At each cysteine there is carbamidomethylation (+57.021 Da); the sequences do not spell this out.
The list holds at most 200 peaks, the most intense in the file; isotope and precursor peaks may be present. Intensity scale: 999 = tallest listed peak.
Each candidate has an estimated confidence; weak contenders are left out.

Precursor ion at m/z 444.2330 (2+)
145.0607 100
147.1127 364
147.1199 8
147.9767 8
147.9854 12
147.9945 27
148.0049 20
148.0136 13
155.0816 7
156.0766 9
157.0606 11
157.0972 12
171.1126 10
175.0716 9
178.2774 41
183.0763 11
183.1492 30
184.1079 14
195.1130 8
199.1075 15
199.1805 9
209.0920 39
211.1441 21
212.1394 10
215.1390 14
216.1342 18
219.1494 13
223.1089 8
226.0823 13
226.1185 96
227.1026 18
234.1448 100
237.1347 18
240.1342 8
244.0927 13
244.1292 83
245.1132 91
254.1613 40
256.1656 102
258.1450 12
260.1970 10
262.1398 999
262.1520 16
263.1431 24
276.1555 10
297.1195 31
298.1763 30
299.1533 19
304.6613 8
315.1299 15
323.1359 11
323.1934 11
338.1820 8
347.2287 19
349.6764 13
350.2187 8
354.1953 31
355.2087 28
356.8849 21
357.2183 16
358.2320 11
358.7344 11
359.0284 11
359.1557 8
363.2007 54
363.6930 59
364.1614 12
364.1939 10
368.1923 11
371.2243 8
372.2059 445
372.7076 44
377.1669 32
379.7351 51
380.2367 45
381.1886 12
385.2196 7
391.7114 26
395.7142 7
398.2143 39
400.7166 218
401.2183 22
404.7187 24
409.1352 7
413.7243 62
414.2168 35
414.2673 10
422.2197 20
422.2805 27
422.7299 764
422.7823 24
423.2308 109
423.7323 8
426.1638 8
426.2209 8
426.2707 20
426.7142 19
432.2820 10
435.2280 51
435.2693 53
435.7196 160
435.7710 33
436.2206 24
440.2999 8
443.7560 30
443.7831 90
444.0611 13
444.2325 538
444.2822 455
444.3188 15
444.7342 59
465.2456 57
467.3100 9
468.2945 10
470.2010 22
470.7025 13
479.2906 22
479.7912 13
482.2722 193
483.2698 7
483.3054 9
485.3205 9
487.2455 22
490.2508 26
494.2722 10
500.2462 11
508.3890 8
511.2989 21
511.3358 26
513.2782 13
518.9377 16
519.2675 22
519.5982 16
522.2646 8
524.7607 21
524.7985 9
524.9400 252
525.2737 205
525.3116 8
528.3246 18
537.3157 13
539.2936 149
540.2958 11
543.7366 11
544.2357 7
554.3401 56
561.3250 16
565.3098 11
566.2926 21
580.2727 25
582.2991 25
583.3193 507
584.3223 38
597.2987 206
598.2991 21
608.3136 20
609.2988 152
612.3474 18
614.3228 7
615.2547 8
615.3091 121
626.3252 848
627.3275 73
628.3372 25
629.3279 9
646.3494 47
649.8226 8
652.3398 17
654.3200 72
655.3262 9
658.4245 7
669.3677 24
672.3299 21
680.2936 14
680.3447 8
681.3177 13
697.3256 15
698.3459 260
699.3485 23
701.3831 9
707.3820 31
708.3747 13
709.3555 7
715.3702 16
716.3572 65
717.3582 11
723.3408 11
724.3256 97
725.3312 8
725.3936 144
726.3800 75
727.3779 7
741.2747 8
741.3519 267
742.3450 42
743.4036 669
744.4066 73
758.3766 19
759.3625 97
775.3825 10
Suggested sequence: [+43.0058]-TPRLDDK
P(correct): 0.90
Lower-ranked matches: none
Modified residues: carbamylation on the N-terminus
Elemental formula: C36H62N12O14
Source protein: HAUS augmin-like complex subunit 3 (HAUS3, Q68CZ6)
Observed mass: 886.451 Da
Stretches of unproven order: none
Fragment matches: 262.1398 -> y2, 626.3252 -> b5, 743.4036 -> y6, 444.2325 -> p^2+, 372.2059 -> y6^2+, 147.1127 -> y1, 741.3519 -> b6, 597.2987 -> internal PRLDD, 482.2722 -> internal PRLD, 435.7196 -> p-NH3^2+, 609.2988 -> b5-NH3, 725.3936 -> y6-H2O, 145.0607 -> b1, 724.3256 -> b6-NH3, 245.1132 -> y2-NH3, 244.1292 -> y2-H2O, 726.3800 -> y6-NH3, 627.3275 -> b5 13C, 744.4066 -> y6 13C, 444.7342 -> p^2+ 13C, 363.6930 -> y6-NH3^2+, 363.2007 -> y6-H2O^2+, 435.2280 -> p-H2O^2+, 646.3494 -> y5, 372.7076 -> y6^2+ 13C, 254.1613 -> internal PR, 398.2143 -> b3, 377.1669 -> y3, 490.2508 -> y4, 436.2206 -> p-NH3^2+ 13C, 263.1431 -> y2 13C, 598.2991 -> internal PRLDD 13C, 511.2989 -> b4, 608.3136 -> b5-H2O, 381.1886 -> b3-NH3, 500.2462 -> internal RLDD, 723.3408 -> b6-H2O, 494.2722 -> b4-NH3, 364.1939 -> y6-NH3^2+ 13C, 629.3279 -> y5-NH3, 483.3054 -> a4, 304.6613 -> b5-H2O^2+, 725.3312 -> b6-NH3 13C, 359.1557 -> y3-H2O, 385.2196 -> internal RLD, 727.3779 -> y6-NH3 13C

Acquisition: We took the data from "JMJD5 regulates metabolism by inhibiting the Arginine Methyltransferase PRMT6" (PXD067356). Species listed for the study: Homo sapiens and Mus musculus. Proteins were digested with trypsin. Fragmentation was carried out by HCD, with Orbitrap Fusion Lumos as the instrument.